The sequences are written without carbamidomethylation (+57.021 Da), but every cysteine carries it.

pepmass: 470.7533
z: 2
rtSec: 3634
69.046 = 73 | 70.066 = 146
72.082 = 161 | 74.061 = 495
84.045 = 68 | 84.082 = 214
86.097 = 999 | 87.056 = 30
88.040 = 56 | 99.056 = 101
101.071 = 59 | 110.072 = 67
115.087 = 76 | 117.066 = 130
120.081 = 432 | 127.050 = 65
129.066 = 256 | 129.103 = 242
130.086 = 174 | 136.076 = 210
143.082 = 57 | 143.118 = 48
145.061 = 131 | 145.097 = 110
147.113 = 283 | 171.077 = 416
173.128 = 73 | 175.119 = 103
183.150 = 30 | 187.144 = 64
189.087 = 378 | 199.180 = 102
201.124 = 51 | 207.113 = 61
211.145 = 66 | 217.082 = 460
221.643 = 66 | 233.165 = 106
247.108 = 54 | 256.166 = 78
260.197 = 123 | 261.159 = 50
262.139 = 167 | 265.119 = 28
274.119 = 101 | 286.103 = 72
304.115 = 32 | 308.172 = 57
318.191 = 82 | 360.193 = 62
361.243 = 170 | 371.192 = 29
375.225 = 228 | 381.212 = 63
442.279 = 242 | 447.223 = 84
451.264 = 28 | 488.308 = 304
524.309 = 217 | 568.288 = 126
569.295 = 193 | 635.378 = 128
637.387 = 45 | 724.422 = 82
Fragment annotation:
m/z 147.113: y1
m/z 260.197: y2
m/z 361.243: y3
m/z 524.309: y4
m/z 637.387: y5
m/z 724.422: y6
m/z 217.082: b2
m/z 304.115: b3
m/z 129.103: y1-H2O
m/z 130.086: y1-NH3
m/z 286.103: b3-H2O
m/z 74.061: a1
m/z 189.087: a2
m/z 84.082: immonium K-NH3
m/z 86.097: immonium L/I
m/z 88.040: immonium D
m/z 136.076: immonium Y
Call: TDSLYTLK
Estimated probability: 0.99
Also possible: -
PTMs: none
Mass error: +0.8 ppm
Cleavages seen: 6 of 7
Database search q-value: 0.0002
Source protein: Alpha-(1,3)-fucosyltransferase (AA973_04770, A0A1A9H8Y7)
Organism: Helicobacter pylori
Neutral mass: 939.492 Da
Stretches of unproven order: T1-D2

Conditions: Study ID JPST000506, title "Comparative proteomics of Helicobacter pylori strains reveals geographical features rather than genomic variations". Recorded for this sample: organism: Helicobacter pylori. The enzyme used for digestion was trypsin.